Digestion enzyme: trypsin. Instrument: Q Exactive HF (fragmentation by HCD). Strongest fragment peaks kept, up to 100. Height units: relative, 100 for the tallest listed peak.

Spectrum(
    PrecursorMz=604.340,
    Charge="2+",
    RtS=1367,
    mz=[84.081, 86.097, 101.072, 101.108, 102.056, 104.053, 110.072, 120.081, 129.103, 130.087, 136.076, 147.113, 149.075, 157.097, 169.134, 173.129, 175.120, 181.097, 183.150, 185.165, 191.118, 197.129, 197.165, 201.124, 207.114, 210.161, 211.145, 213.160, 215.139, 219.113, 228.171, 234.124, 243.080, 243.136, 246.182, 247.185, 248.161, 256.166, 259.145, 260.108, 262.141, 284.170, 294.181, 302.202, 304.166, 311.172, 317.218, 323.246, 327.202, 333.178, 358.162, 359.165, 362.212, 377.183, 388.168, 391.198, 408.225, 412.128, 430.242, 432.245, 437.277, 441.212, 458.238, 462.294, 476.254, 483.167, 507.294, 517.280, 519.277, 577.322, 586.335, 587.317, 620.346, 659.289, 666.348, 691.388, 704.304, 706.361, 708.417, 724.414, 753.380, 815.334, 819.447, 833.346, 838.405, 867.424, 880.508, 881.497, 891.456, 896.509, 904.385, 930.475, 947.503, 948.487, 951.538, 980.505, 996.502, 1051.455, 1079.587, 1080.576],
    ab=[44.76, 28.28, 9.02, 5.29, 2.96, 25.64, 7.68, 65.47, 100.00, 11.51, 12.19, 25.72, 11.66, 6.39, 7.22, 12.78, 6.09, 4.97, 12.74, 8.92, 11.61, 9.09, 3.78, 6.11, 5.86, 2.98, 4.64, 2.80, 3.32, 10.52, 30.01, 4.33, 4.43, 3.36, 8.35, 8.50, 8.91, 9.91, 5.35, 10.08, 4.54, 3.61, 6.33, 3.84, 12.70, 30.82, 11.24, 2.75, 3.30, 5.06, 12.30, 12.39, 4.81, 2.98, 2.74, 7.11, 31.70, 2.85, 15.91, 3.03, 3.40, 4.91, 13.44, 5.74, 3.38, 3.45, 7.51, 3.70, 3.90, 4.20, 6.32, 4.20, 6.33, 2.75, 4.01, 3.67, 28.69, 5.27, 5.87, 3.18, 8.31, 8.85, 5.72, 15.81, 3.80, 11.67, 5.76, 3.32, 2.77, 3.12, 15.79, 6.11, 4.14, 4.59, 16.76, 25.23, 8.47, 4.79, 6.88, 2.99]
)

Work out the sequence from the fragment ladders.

The precursor ion at m/z 604.340 carries charge 2+, so its neutral mass is 1206.665 Da.

y-ion ladder, read starting at the C-terminus, from H2O plus a proton (19.018):
y1 147.113: +128.095 = K
y3 317.218: +170.105 = a gap, perhaps A + V, or G + L/I
y4 432.245: +115.027 = D
y5 519.277: +87.032 = S
y6 666.348: +147.071 = F
y7 753.380: +87.032 = S
y8 867.424: +114.044 = N
y9 980.505: +113.081 = L/I
y10 1079.587: +99.082 = V
Remaining mass between the last y ion and MH+: 128.09 = K

For the b series, read from the N-terminus and start from a proton (1.007):
b2 228.171: +227.164 = a gap, perhaps K + V
b ion 891.456: +663.285 = residues not identified by this step
b ion 948.487: +57.031 = G
From the final b ion to the whole peptide (MH+ minus water): 241.18 = a gap, perhaps K + L/I

Given the precursor mass, the b ion at 948.487 and the y ion at 147.113 break bonds that are 113.08 apart: L/I

Answer: the peptide is KVLNSFSDGLK, with calculated mass 1206.661 Da. Caveat: nothing in these steps tells L from I.

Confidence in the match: 0.99
Annotation:
- y1-H2O, 129.10
- Imm-F, 120.08
- Imm-K-NH3, 84.08
- b2, 228.17
- Imm-L/I, 86.10
- y1, 147.11
- y9, 980.51
- y8, 867.42
- y1-NH3, 130.09
- y3, 317.22
- y7, 753.38
- y10, 1079.59
- b9-H2O, 930.48
- a1, 101.11
- b2-NH3, 211.15
- b9, 948.49
- y6, 666.35
- y5, 519.28
- int VLN, 327.20
- y4, 432.25
- b2-H2O, 210.16
- b8, 891.46
- b3-H2O, 323.25